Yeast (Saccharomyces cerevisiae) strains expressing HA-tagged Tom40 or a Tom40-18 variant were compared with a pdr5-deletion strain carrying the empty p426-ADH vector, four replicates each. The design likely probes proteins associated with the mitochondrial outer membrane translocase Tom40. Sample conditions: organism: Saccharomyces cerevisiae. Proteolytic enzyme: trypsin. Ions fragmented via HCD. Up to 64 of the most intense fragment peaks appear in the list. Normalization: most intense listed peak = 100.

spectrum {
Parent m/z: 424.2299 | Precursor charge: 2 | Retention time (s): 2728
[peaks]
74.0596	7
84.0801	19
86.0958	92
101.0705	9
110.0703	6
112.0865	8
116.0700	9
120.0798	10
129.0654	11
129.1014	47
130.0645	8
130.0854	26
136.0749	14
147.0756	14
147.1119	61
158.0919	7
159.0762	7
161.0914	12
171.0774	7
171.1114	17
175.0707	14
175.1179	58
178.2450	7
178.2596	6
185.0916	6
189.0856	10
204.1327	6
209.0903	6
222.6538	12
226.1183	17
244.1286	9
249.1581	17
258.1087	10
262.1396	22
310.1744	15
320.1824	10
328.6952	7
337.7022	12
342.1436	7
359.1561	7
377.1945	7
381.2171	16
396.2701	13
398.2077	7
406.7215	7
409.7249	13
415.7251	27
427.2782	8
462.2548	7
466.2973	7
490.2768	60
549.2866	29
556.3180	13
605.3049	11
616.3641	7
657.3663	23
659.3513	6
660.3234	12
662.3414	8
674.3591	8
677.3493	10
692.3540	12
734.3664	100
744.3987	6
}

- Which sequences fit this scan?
  IGQSSIDK
ID confidence: confident, 99%

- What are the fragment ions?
  y1 = 147.1119; y2 = 262.1396; y4 = 462.2548; y5 = 549.2866; y6 = 677.3493; y7 = 734.3664; b2 = 171.1114; y1-H2O = 129.1014; y1-NH3 = 130.0854; y2-H2O = 244.1286; y6-NH3 = 660.3234; imm. K-NH3 = 84.0801; imm. L/I = 86.0958; imm. Q = 101.0705

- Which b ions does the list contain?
  b2.

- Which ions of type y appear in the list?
  y1, y2, y4, y5, y6 and y7.